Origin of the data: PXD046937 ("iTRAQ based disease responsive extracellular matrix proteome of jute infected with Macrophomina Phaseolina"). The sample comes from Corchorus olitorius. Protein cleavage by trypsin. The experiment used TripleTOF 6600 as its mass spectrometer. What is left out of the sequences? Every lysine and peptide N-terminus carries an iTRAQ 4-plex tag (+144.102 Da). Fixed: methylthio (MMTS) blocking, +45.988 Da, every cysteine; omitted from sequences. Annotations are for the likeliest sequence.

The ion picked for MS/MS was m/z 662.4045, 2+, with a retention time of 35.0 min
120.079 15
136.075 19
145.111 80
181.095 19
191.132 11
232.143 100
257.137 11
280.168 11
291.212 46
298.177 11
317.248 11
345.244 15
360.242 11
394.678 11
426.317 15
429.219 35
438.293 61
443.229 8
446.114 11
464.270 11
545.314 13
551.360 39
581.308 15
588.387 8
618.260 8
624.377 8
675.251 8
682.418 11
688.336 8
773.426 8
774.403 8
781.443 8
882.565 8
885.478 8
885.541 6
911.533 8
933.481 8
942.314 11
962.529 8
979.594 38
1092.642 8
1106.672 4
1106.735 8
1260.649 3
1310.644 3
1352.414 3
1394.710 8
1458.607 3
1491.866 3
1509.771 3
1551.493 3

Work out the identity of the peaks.
291.212 y1 +K, 551.360 y3 +IF, 682.418 y4 +M, 979.594 y7 +PTV, 1092.642 y8 +I, 232.143 b1 +S, 773.426 b6, 962.529 y7-NH3, 624.377 b5-H2O, 120.079 imm(F)

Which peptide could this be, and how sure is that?
  SIPTVMIFK	90%

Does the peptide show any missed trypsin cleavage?
No, none.

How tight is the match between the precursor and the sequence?
The m/z should be 662.4011 in theory, so the error is +5.2 ppm.